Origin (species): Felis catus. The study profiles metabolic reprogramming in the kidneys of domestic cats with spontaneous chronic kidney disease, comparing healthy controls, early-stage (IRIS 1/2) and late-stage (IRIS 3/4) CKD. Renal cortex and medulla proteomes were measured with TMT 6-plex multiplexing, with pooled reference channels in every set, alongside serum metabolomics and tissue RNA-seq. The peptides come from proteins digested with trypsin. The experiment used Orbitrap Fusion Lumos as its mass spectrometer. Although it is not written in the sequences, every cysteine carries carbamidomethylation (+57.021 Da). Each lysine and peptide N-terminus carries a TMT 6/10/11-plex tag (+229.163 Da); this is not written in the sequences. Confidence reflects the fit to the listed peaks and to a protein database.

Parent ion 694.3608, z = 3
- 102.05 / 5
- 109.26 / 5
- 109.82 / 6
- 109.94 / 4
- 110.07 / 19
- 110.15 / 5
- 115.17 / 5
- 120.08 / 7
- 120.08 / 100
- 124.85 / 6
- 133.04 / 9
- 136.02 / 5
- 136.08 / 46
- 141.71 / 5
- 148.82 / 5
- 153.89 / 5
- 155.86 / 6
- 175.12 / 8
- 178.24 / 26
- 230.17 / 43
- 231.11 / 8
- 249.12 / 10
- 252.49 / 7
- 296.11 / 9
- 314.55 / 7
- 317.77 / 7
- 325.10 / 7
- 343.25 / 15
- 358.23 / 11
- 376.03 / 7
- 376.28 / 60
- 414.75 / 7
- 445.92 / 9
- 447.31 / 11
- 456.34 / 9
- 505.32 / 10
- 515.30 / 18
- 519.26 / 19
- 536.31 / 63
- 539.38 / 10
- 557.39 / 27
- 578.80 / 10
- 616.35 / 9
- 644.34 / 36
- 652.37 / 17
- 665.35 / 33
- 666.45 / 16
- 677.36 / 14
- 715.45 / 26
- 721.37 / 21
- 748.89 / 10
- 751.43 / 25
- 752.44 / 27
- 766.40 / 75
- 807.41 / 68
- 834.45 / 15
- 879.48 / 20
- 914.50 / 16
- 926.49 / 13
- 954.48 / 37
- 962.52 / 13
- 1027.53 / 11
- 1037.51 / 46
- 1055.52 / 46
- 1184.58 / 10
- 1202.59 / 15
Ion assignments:
  102.05 imm E
  120.08 imm F
  133.04 imm C(cam)
  136.08 imm Y
  230.17 whole tag
  231.11 int. FT-H2O
  249.12 int. FT
  343.25 b1
  376.28 y1
  515.30 b3
  536.31 y2
  616.35 a4
  644.34 b4
  665.35 y3
  766.40 y4
  807.41 b5
  879.48 y5
  926.49 a6
  954.48 b6
  1027.53 a7
  1037.51 b7-H2O
  1055.52 b7
  1184.58 b8-H2O
  1202.59 b8
ID: IGDEYFTFITECK [almost certain, 99%]
PTMs: only the fixed ones
Calculated mass: 2080.0593 Da
Intensity explained: 62%
From protein: T-complex protein 1 subunit gamma (CCT3, A0ABI7XF76)
Position in protein: 355-367
Taxon: Felis catus
Precursor neutral mass: 2080.061 Da
Order not fixed by the main ion series: G2-D3